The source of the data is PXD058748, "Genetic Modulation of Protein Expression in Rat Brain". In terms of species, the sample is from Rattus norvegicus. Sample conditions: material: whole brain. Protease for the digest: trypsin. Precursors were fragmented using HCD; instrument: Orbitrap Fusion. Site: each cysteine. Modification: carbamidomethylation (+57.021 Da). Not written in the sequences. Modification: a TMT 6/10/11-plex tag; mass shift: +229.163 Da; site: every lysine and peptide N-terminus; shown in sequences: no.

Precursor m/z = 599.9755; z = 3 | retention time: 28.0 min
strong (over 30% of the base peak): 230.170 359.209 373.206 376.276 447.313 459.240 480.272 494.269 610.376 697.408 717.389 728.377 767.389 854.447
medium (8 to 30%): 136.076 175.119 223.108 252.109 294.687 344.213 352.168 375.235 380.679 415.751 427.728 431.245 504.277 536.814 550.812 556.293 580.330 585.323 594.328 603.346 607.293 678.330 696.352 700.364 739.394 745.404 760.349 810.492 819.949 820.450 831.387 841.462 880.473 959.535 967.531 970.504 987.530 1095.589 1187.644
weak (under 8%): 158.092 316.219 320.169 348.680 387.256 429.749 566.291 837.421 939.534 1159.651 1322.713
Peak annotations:
175.119	y1
375.235	y3
504.277	y4
603.346	y5
717.389	y6
854.447	y7
427.728	y7(2+)
967.531	y8
1095.589	y10
344.213	b1
459.240	b2
556.293	b3
760.349	b5
831.387	b6
158.092	y1-17
700.364	y6-17
837.421	y7-17
696.352	b5-64
767.389	b6-64
880.473	b7-64
316.219	a1
431.245	a2
230.170	intact tag
Proposed sequence: NDPM[+15.9949]GAIHNVESLR
Reliability: 99%
Formula: C72[13C]4H125N22[15N]O25S
Mass error: +0.2 ppm
Backbone bonds with an ion: 12 of 13
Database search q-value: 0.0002
Protein: Mitochondrial chaperone BCS1 (Bcs1l, A6JVV4)
Protein positions: 405-418
Organism: Rattus norvegicus
Order taken from the database: S12-L13
Probably co-isolated: ERTEIELSYAK (3+, m/z 599.68): y1 376.276, y2 447.313, y3 610.376, y4 697.408, b4 745.404, y5 810.492, y6 939.534, b6 987.530, b8 1187.644